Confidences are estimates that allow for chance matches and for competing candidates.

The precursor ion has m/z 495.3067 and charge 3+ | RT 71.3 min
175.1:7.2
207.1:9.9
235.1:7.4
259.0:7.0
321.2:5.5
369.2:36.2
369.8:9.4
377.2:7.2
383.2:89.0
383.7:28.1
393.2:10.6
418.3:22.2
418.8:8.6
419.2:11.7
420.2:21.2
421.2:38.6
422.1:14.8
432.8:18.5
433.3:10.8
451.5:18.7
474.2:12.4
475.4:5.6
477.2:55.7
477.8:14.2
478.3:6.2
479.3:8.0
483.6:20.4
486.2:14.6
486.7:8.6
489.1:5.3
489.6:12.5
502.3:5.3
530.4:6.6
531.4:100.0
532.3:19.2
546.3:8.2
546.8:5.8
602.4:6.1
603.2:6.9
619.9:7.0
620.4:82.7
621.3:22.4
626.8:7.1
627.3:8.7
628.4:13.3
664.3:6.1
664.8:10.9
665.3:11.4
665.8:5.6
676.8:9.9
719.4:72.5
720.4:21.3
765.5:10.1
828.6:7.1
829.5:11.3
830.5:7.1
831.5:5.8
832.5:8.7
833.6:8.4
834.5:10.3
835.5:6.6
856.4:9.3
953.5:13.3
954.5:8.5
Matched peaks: 175.1 [y1], 393.2 [y3], 620.4 [y5], 719.4 [y6], 856.4 [y7], 953.5 [y8], 477.2 [y8++], 418.3 [b1], 531.4 [b2], 628.4 [b3], 765.5 [b4], 383.2 [b4++], 432.8 [b5++], 546.3 [b7++], 619.9 [b8++], 489.6 [p-H2O+++], 532.3 [b2 13C], 621.3 [y5 13C], 720.4 [y6 13C], 954.5 [y8 13C]
Assignment: [TMTpro]-LIPHVQVFAR
Est. probability: 0.99
PTMs: a TMTpro tag on the N-terminus
Elemental formula: C64[13C]7H115N17[15N]2O15
Monoisotopic mass: 1482.8996 Da
Precursor error: -0.9 ppm
Matched intensity: 55%
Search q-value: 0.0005
Source protein: Endoplasmic reticulum transmembrane helix translocase (ATP13A1, Q9HD20)
Location: 830-839
Stretches of unproven order: Q6-V7

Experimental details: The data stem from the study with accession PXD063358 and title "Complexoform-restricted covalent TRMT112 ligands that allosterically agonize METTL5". organism=Homo sapiens. Conditions of this sample: strain: Ramos; material: cells; extract: streptavidin enrichment of probe-labelled proteins (protein-directed ABPP); method: TMT multiplex, MS3, Orbitrap; multiplexed conditions: DMSO or competitors FWG-1A, FWG-1B, FWG-2A, FWG-2B (50 µM, 3 h) followed by alkyne probes FWG-3A, FWG-3B, FWG-4A, FWG-4B (10 µM, 1 h); fraction: 01. Proteins were digested with trypsin. Fragmentation = CID. Fragment m/z values are accurate only to about 0.5.